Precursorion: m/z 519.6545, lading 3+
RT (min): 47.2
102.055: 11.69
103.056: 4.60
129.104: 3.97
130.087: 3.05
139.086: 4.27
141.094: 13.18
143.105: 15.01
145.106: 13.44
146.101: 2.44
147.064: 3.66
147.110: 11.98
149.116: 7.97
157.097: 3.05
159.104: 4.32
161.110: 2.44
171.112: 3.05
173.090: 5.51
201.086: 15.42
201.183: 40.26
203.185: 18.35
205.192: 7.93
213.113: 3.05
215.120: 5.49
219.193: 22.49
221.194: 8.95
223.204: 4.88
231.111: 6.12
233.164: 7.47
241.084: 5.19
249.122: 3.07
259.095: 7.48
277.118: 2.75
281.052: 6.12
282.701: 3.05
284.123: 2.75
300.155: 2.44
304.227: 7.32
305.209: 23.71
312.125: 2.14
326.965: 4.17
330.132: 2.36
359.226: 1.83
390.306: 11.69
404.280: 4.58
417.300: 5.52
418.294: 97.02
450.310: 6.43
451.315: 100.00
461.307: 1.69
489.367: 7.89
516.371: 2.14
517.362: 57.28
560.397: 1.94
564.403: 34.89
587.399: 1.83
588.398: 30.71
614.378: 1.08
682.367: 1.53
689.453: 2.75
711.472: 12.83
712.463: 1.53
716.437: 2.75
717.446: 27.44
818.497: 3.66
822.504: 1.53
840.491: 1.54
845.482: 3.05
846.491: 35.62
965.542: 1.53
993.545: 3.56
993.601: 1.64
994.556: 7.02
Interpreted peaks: 451.315 = y1 +K(itraq8); 564.403 = y2 +L; 282.701 = y2++; 711.472 = y3 +F; 840.491 = y4 +E; 418.294 = b1 +(itraq8)-I; 517.362 = b2 +V; 588.398 = b3 +A; 717.446 = b4 +E; 846.491 = b5 +E; 993.545 = b6 +F; 822.504 = y4-H2O; 390.306 = a1; 489.367 = a2; 560.397 = a3; 171.112 = int. VA; 173.090 = int. AE-CO; 201.086 = int. AE; 249.122 = int. EF-CO; 277.118 = int. EF; 300.155 = int. VAE; 102.055 = immonium E; 305.209 = intact tag
Likeliest peptide: (itraq8)-IVAEEFLK(itraq8) (99%)
Modifications: an iTRAQ 8-plex tag on the N-terminus and an iTRAQ 8-plex tag on K8
Molecular formula: C59[13C]14H121N15[15N]2O19
Calculated mass: 1555.9435 Da
Error: -1.2 ppm
Explained intensity: 62%
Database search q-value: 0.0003
From protein: Actin-related protein 2/3 complex subunit 4 (ARPC4, P59998)
Precursor neutral mass: 1555.942 Da

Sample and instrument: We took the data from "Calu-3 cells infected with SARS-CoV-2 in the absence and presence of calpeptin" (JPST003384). This one is from Homo sapiens. The sample: strain: Calu-3; material: cells. Digested with trypsin. Data were collected on TripleTOF 5600.